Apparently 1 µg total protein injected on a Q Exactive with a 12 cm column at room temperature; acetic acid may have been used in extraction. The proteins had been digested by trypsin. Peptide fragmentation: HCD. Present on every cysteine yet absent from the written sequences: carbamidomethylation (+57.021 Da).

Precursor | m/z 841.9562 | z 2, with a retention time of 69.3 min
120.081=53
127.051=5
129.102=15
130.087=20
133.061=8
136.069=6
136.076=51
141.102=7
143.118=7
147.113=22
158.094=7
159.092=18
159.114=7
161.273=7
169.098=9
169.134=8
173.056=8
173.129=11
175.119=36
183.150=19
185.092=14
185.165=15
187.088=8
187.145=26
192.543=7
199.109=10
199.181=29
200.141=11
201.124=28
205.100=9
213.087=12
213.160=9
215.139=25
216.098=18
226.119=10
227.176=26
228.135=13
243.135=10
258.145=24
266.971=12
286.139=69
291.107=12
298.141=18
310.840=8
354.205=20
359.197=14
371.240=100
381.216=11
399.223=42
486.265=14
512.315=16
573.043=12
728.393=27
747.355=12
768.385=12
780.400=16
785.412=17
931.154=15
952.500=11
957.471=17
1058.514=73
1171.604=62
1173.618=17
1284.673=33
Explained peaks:
y1 +R	175.12
y3 +PV	371.24
y4 +D	486.27
y6 +LE	728.39
y8 +ND	957.47
y9 +T	1058.51
y10 +L	1171.60
y11 +L	1284.67
b2 +GD	173.06
b3 +L	286.14
b4 +L	399.22
b5 +L	512.32
y1-NH3	158.09
b4-H2O	381.22
a3	258.15
internal DP-CO	185.09
internal LT-CO	187.15
internal LL-CO	199.18
internal DP	213.09
internal LT	215.14
internal TN	216.10
internal LL	227.18
internal LE	243.14
Ranking:
1. GDLLLLTNDLEDPVR | confident
Modifications: none
Bonds covered: 10 of 14